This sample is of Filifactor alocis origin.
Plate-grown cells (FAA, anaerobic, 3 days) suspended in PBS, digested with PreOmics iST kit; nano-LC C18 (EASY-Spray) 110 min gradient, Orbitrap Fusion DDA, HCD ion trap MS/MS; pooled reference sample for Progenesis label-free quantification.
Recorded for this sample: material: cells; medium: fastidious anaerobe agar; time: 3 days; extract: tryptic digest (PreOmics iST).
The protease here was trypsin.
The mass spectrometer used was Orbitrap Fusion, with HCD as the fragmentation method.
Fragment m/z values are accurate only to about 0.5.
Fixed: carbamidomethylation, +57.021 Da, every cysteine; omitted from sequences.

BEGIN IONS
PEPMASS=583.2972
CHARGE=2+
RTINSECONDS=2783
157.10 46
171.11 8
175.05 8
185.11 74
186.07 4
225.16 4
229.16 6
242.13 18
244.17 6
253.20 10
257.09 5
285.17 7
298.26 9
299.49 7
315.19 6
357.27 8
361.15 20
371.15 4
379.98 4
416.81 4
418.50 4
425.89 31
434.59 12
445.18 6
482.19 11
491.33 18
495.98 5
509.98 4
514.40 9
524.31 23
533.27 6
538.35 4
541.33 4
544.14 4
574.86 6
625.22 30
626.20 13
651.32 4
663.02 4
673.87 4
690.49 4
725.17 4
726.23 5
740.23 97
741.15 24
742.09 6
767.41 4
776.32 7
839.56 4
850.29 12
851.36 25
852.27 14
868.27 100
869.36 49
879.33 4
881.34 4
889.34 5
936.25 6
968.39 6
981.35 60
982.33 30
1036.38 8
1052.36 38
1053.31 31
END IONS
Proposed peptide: IAIQDTYGER [almost certain]
Modifications: none
Elemental formula: C50H80N14O18
Mass error: +2.0 ppm
Explained intensity: 74%
Observed mass: 1164.580 Da
Residues the ladder does not order: G8-E9
Fragment annotation: 157.10: a2 | 175.05: y1 | 185.11: b2 | 298.26: b3 | 361.15: y3 | 434.59: y7(2+) | 482.19: y8-H2O(2+) | 491.33: y8(2+) | 524.31: y4 | 541.33: b5 | 625.22: y5 | 626.20: y5 isotope | 740.23: y6 | 741.15: y6 isotope | 850.29: y7-H2O | 851.36: y7-NH3 | 852.27: y7-NH3 isotope | 868.27: y7 | 869.36: y7 isotope | 981.35: y8 | 982.33: y8 isotope | 1052.36: y9 | 1053.31: y9 isotope